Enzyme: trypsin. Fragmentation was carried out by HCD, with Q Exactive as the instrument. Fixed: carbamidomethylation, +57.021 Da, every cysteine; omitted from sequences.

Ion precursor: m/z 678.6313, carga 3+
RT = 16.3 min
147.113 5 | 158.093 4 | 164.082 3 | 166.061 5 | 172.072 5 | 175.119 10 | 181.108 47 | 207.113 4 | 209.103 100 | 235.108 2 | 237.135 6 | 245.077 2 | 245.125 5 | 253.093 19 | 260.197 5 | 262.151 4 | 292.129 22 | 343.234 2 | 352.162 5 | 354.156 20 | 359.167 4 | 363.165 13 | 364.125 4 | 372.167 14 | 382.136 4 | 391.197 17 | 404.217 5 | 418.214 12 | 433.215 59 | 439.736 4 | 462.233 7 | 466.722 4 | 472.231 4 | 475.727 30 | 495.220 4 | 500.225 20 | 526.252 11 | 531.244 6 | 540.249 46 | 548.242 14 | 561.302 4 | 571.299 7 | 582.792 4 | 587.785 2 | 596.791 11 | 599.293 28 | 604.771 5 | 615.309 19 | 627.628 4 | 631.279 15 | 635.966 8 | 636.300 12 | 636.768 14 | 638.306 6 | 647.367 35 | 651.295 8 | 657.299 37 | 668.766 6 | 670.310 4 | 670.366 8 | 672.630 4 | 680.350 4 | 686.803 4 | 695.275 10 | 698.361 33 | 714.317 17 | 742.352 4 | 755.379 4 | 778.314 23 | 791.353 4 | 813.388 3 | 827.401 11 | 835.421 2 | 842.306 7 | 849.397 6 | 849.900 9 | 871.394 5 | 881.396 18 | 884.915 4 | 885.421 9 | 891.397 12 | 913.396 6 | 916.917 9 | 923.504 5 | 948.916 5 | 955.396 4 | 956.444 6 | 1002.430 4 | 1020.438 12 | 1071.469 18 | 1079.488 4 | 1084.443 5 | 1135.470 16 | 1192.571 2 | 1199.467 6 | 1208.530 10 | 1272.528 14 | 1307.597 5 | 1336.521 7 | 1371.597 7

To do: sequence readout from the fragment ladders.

Precursor m/z 678.6313, charge 3+, neutral mass 2032.872 Da.

y series | from C-terminus | start H2O + H+ (19.018):
y1 175.119: +156.101 = R
y2 262.151: +87.032 = S
y4 433.215: +171.064 = possibly G + N
y5 548.242: +115.027 = D
y6 695.275: +147.033 = M(+15.99)
y7 842.306: +147.031 = M(+15.99)
y8 955.396: +113.090 = L/I
y9 1084.443: +129.047 = E
y10 1199.467: +115.024 = D
y11 1336.521: +137.054 = H
Step from the last y ion to MH+: 697.36 = a stretch of undetermined residues

b ions, from the N-terminus, starting at a proton (1.007):
b2 209.103: +208.096 = possibly A + H
b3 372.167: +163.064 = Y
b4 500.225: +128.058 = Q
b5 599.293: +99.068 = V
b6 698.361: +99.068 = V
b7 835.421: +137.060 = H
b9 1079.488: +244.067 = possibly D + E
b10 1192.571: +113.083 = L/I

Combined: (208.096 Da)YQVVHDELM[+15.9949]M[+15.9949]D(171.064 Da)SR. These steps give only the mass of each gap. Mass does not tell L from I, so L stands for either.

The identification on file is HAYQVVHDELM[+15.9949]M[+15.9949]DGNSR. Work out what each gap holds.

HA accounts for the 208.096 gap (calc. 208.096).
GN accounts for the 171.064 gap (calc. 171.064).
Total: 2032.873 Da calculated, 2032.872 Da from the precursor.

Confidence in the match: very high
Annotation: 175.119 [y1], 262.151 [y2], 433.215 [y4], 548.242 [y5], 695.275 [y6], 842.306 [y7], 955.396 [y8], 1084.443 [y9], 1199.467 [y10], 1336.521 [y11], 668.766 [y11++], 913.396 [y15++], 948.916 [y16++], 209.103 [b2], 372.167 [b3], 500.225 [b4], 599.293 [b5], 698.361 [b6], 835.421 [b7], 418.214 [b7++], 475.727 [b8++], 1079.488 [b9], 540.249 [b9++], 1192.571 [b10], 596.791 [b10++], 670.310 [b11++], 158.093 [y1-NH3], 245.125 [y2-NH3], 359.167 [y3-NH3], 631.279 [y6-CH4SO], 778.314 [y7-CH4SO], 891.397 [y8-CH4SO], 1020.438 [y9-CH4SO], 1135.470 [y10-CH4SO], 1272.528 [y11-CH4SO], 636.768 [y11-CH4SO++], 1371.597 [y12-CH4SO], 881.396 [y15-CH4SO++], 916.917 [y16-CH4SO++], 354.156 [b3-H2O], 680.350 [b6-H2O], 466.722 [b8-H2O++], 531.244 [b9-H2O++], 587.785 [b10-H2O++], 181.108 [a2], 472.231 [a4], 571.299 [a5], 670.366 [a6], 657.299 [prec-CH4SO+++], 672.630 [prec-H2O+++], 172.072 [int. GN], 207.113 [int. AY-CO], 235.108 [int. AY], 237.135 [int. VH], 245.077 [int. DE], 253.093 [int. HD], 292.129 [int. YQ], 352.162 [int. VHD], 363.165 [int. AYQ], 364.125 [int. HDE-H2O], 382.136 [int. HDE], 391.197 [int. YQV], 462.233 [int. AYQV], 495.220 [int. HDEL]